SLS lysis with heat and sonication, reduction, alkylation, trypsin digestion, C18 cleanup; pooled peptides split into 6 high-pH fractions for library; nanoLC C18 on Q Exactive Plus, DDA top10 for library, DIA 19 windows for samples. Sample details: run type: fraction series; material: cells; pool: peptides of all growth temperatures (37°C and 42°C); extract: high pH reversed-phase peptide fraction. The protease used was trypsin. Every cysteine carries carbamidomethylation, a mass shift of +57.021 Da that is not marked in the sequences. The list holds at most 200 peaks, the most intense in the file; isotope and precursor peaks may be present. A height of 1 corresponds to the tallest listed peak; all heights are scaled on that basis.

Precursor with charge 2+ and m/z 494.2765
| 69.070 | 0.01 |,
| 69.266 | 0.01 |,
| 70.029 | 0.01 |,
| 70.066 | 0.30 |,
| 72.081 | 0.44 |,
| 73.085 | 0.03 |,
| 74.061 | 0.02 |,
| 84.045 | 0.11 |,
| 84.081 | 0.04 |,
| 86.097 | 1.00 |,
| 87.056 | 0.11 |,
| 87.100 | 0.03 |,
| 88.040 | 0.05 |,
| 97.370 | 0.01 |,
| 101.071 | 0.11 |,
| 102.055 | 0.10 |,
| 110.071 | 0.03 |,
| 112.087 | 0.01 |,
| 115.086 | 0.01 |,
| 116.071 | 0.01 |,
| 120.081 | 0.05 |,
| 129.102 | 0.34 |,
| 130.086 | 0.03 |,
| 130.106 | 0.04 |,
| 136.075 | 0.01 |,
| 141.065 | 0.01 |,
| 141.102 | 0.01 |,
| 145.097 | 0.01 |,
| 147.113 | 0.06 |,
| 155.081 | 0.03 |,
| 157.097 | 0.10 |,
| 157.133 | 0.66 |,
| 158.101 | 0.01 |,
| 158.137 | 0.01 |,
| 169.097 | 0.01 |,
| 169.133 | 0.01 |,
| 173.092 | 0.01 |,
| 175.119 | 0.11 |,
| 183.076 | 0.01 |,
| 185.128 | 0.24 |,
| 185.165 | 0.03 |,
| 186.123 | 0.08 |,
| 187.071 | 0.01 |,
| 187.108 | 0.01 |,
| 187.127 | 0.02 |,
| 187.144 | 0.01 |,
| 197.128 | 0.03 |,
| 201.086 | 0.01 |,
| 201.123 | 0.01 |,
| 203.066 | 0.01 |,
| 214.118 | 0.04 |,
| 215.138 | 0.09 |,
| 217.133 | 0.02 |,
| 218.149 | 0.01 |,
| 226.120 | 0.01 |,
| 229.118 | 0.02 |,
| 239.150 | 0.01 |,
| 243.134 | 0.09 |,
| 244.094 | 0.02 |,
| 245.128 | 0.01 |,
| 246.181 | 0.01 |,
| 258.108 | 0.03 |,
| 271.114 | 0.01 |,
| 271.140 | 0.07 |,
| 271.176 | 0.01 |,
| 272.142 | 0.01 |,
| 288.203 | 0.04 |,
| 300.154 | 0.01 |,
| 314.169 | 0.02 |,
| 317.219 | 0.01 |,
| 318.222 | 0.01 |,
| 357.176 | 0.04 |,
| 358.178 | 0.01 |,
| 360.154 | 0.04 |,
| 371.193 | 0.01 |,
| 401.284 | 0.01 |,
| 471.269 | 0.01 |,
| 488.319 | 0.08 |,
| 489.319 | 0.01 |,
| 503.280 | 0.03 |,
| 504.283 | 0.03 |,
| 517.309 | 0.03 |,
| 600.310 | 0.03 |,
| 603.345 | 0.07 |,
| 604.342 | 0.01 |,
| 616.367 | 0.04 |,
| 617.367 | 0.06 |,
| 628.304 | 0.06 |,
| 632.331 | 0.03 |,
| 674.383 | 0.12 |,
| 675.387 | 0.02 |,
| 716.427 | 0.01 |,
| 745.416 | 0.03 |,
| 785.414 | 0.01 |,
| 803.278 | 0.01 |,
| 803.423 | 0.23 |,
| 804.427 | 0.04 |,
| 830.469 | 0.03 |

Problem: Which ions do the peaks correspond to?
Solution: {"175.119": "y1", "288.203": "y2", "401.284": "y3", "488.319": "y4", "603.345": "y5", "674.383": "y6", "803.423": "y7", "185.128": "b2", "314.169": "b3", "271.176": "y2-NH3", "785.414": "y7-H2O", "157.133": "a2", "173.092": "int EA-CO", "183.076": "int EA-H2O", "187.071": "int AD", "201.086": "int EA", "201.123": "int SI", "203.066": "int DS", "215.138": "int LE-CO", "243.134": "int LE", "84.045": "imm(E-H2O)", "86.097": "imm(L/I)", "88.040": "imm(D)", "102.055": "imm(E)", "112.087": "imm(R-NH3)", "87.100": "imm(L/I) M+1", "158.137": "a2 M+1", "489.319": "y4 M+1", "675.387": "y6 M+1", "804.427": "y7 M+1"}

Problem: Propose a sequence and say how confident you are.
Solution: ALEADSILR
P(correct): 99%
Another precursor seems to contribute: GVNVLADAVK, 2+, precursor 493.29. Ions: y1 147.113, b2 157.097, y2 246.181, b3 271.140, y3 317.219, y5 503.280, y6 616.367